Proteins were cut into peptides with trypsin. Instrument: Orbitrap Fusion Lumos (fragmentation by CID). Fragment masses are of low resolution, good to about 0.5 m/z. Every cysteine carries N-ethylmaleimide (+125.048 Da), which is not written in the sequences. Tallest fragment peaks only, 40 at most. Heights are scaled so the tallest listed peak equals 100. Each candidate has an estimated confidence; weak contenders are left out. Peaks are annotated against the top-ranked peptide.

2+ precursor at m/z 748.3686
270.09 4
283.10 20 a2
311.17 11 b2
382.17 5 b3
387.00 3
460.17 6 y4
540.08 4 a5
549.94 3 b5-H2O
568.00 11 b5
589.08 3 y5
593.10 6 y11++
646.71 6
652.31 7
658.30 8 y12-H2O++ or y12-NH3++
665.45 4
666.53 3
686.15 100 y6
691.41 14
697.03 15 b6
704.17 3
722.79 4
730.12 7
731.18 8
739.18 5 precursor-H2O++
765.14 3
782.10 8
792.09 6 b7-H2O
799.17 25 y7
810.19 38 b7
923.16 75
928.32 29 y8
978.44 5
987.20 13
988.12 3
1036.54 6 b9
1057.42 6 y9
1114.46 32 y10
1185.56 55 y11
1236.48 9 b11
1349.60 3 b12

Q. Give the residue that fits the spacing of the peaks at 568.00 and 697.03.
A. The separation is 129.03, consistent with glutamate (E) at residue mass 129.04.

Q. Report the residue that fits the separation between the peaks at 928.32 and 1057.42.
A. The match is glutamate (E): gap 129.10, residue mass 129.04.

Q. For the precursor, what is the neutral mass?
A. Using (m/z − 1.00728) × 2, the mass is 1494.723 Da.

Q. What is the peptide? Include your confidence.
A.
* YFAGEEIPEAELK, near certain

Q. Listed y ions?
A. y4, y5, y6, y7, y8, y9, y10 and y11.

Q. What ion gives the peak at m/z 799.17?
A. That peak, m/z 799.17, is y7: the last 7 residues (IPEAELK), charge 1+.

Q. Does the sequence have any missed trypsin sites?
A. Zero missed sites.

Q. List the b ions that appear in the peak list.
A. b2, b3, b5, b6, b7, b9, b11 and b12.